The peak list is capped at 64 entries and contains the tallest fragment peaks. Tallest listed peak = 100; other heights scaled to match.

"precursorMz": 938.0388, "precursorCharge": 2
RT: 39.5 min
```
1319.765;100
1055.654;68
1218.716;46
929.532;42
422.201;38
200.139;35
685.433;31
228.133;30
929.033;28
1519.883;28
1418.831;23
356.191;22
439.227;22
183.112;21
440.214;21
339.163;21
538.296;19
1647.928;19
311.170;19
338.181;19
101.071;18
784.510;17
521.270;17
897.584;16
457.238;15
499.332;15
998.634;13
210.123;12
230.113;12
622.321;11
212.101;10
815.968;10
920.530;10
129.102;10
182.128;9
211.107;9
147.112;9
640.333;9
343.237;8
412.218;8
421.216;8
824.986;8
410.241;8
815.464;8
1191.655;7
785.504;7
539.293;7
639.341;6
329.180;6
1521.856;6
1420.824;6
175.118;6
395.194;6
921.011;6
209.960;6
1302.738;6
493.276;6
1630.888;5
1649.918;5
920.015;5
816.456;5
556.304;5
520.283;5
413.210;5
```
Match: QVQTVTYGTLVSVRPVK
Estimated probability: 99%
Mods: none; Formula: C84H143N23O25; Bond coverage: 12 of 16; Measured neutral mass: 1874.063 Da
Peak labels:
```
1319.765;100 (y12+)
1055.654;68 (y10+)
1218.716;46 (y11+)
929.532;42 (precursor-H2O++ 13C)
422.201;38 (unknown)
200.139;35 (a2+)
685.433;31 (y6+)
228.133;30 (b2+)
929.033;28 (precursor-H2O++)
1519.883;28 (y14+)
1418.831;23 (y13+)
356.191;22 (b3+)
439.227;22 (b4-H2O+)
183.112;21 (unknown)
440.214;21 (b4-NH3+)
339.163;21 (b3-NH3+)
538.296;19 (b5-H2O+)
1647.928;19 (y15+)
311.170;19 (int(VQT-H2O))
338.181;19 (b3-H2O+)
101.071;18 (a1+)
784.510;17 (unknown)
521.270;17 (unknown)
897.584;16 (y8+)
457.238;15 (b4+)
499.332;15 (y4+)
998.634;13 (y9+)
210.123;12 (b2-H2O+)
230.113;12 (int(QT))
622.321;11 (unknown)
212.101;10 (int(QT-H2O))
815.968;10 (unknown)
920.530;10 (unknown)
129.102;10 (y1-H2O+)
182.128;9 (unknown)
211.107;9 (b2-NH3+)
147.112;9 (y1+)
640.333;9 (b6-NH3+)
343.237;8 (y3+)
412.218;8 (unknown)
421.216;8 (unknown)
824.986;8 (unknown)
410.241;8 (unknown)
815.464;8 (unknown)
1191.655;7 (unknown)
785.504;7 (unknown)
539.293;7 (unknown)
639.341;6 (b6-H2O+)
329.180;6 (int(VQT))
1521.856;6 (unknown)
1420.824;6 (unknown)
175.118;6 (unknown)
395.194;6 (unknown)
921.011;6 (unknown)
209.960;6 (unknown)
1302.738;6 (y12-NH3+)
493.276;6 (unknown)
1630.888;5 (unknown)
1649.918;5 (unknown)
920.015;5 (unknown)
816.456;5 (unknown)
556.304;5 (b5+)
520.283;5 (unknown)
413.210;5 (unknown)
```

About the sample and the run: The peptides result from digestion with trypsin. What were the spectra measured on? Q Exactive HF.